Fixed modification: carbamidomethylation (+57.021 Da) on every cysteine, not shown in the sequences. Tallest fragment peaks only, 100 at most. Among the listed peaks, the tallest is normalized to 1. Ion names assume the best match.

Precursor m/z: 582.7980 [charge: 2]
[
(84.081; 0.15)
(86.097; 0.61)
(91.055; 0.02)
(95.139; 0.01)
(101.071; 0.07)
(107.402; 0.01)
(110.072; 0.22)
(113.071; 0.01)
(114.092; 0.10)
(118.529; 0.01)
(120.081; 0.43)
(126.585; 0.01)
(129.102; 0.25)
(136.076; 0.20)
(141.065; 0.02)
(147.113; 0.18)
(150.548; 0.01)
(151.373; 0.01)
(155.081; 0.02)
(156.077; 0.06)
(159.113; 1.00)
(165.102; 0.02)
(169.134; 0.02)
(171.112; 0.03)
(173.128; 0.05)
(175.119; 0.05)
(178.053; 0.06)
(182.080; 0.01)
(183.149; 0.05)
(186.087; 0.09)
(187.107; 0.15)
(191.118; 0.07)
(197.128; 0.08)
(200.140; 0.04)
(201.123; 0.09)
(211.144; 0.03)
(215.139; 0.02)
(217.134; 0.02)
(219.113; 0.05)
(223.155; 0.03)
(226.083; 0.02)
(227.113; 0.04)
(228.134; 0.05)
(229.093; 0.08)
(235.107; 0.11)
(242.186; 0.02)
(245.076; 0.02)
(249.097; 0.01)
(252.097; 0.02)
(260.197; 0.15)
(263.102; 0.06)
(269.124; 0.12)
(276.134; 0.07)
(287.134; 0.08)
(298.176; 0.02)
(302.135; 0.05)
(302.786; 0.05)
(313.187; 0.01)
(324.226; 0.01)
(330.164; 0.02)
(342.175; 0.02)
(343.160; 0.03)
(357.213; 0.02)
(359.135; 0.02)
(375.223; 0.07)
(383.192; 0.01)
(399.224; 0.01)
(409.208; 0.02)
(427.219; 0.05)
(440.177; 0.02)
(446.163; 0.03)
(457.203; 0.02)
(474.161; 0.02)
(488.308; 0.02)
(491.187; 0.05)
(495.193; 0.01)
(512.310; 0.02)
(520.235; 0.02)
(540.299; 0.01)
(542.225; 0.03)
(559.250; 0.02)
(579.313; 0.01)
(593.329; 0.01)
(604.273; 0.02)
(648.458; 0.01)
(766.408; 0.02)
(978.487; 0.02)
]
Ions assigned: 147.113 = y1, 260.197 = y2, 375.223 = y3, 488.308 = y4, 978.487 = y8, 187.107 = b2, 302.135 = b3, 129.102 = y1-H2O, 242.186 = y2-H2O, 357.213 = y3-H2O, 159.113 = a2, 200.140 = internal-NI-CO, 228.134 = internal-NI, 229.093 = internal-NN, 235.107 = internal-DF-CO, 263.102 = internal-DF, 342.175 = internal-NNI, 343.160 = internal-NID, 457.203 = internal-NNID, 491.187 = internal-DFNN, 84.081 = imm(K-NH3), 86.097 = imm(L/I), 120.081 = imm(F)
Possible sequences:
- SVDFNNIDLK (moderate)

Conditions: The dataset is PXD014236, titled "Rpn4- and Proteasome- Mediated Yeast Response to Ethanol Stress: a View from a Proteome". Organism of origin: Saccharomyces cerevisiae. Protein digestion was performed with trypsin. Instrument used: Q Exactive HF.